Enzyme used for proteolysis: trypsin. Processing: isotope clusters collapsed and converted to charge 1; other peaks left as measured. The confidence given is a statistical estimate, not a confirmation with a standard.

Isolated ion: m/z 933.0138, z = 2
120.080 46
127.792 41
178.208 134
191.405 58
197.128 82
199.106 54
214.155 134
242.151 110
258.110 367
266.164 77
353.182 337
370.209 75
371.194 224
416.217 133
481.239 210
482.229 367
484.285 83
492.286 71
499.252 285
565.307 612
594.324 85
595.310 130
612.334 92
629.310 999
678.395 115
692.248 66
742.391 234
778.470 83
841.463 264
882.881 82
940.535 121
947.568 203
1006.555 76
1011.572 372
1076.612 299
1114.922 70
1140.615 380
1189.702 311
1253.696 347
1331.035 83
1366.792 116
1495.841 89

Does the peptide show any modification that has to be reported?
Affirmative: oxidation on M13.

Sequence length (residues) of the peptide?
It has 16 residues.

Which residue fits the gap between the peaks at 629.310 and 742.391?
It works out to 113.081, which fits leucine or isoleucine (L/I) (residue mass 113.084).

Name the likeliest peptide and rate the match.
{"QIQELIEAVVLPM[Oxidation]THK": "99%"}

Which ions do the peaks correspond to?
a2 at 214.155 | b2 at 242.151 | internal QE at 258.110 | y2-H2O at 266.164 | b3-NH3 at 353.182 | b3 at 370.209 | internal IQE at 371.194 | b4-H2O at 481.239 | b4-NH3 at 482.229 | b4 at 499.252 | b5-H2O at 594.324 | b5-NH3 at 595.310 | b5 at 612.334 | y5 at 629.310 | y6-CH4SO at 678.395 | y6 at 742.391 | y7 at 841.463 | y8 at 940.535 | y9-CH4SO at 947.568 | b9-H2O at 1006.555 | y9 at 1011.572 | y10-CH4SO at 1076.612 | y10 at 1140.615 | y11-CH4SO at 1189.702 | y11 at 1253.696 | y12 at 1366.792 | y13 at 1495.841

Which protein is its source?
26S proteasome regulatory subunit 6A-B (LOC118275405, A0A2H1WL04, Spodoptera frugiperda), residues 183 to 198 (other genes whose proteins hold it: 1).